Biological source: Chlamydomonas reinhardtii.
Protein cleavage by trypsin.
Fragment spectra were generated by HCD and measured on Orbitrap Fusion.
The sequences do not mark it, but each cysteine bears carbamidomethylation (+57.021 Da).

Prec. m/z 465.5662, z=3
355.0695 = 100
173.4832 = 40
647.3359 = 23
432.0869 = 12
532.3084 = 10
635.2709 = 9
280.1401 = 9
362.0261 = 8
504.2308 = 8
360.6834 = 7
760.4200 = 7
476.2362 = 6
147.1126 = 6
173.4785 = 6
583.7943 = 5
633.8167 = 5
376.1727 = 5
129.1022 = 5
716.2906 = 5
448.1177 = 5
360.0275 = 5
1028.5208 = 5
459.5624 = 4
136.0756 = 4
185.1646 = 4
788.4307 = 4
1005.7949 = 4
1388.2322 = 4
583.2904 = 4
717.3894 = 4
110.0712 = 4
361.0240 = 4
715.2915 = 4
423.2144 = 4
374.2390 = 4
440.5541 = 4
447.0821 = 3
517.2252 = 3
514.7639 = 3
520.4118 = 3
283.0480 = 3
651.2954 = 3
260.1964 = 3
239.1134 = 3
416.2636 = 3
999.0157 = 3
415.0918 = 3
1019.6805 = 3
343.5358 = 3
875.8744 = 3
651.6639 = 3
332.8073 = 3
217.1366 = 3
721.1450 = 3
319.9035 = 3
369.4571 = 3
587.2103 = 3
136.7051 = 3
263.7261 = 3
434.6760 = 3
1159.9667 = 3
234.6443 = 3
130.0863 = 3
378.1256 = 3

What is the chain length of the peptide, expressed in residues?
It contains 13 residues.

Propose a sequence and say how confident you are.
GATHHMIN(+0.98)GTNLK (prob. 99%)

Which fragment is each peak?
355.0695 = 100 [?]
173.4832 = 40 [?]
647.3359 = 23 [y6]
432.0869 = 12 [?]
532.3084 = 10 [y5]
635.2709 = 9 [b6]
280.1401 = 9 [?]
362.0261 = 8 [?]
504.2308 = 8 [b5]
360.6834 = 7 [?]
760.4200 = 7 [y7]
476.2362 = 6 [a5]
147.1126 = 6 [y1]
173.4785 = 6 [?]
583.7943 = 5 [y10^2 iso1]
633.8167 = 5 [y11^2]
376.1727 = 5 [internal THH]
129.1022 = 5 [y1-H2O]
716.2906 = 5 [?]
448.1177 = 5 [?]
360.0275 = 5 [?]
1028.5208 = 5 [y9]
459.5624 = 4 [precursor-H2O^3]
136.0756 = 4 [?]
185.1646 = 4 [?]
788.4307 = 4 [?]
1005.7949 = 4 [?]
1388.2322 = 4 [?]
583.2904 = 4 [y10^2]
717.3894 = 4 [?]
110.0712 = 4 [imm(H)]
361.0240 = 4 [?]
715.2915 = 4 [?]
423.2144 = 4 [?]
374.2390 = 4 [y3]
440.5541 = 4 [?]
447.0821 = 3 [?]
517.2252 = 3 [?]
514.7639 = 3 [y9^2]
520.4118 = 3 [?]
283.0480 = 3 [?]
651.2954 = 3 [?]
260.1964 = 3 [y2]
239.1134 = 3 [?]
416.2636 = 3 [?]
999.0157 = 3 [?]
415.0918 = 3 [?]
1019.6805 = 3 [?]
343.5358 = 3 [?]
875.8744 = 3 [?]
651.6639 = 3 [?]
332.8073 = 3 [?]
217.1366 = 3 [?]
721.1450 = 3 [?]
319.9035 = 3 [?]
369.4571 = 3 [?]
587.2103 = 3 [?]
136.7051 = 3 [?]
263.7261 = 3 [?]
434.6760 = 3 [?]
1159.9667 = 3 [?]
234.6443 = 3 [?]
130.0863 = 3 [y1-NH3]
378.1256 = 3 [?]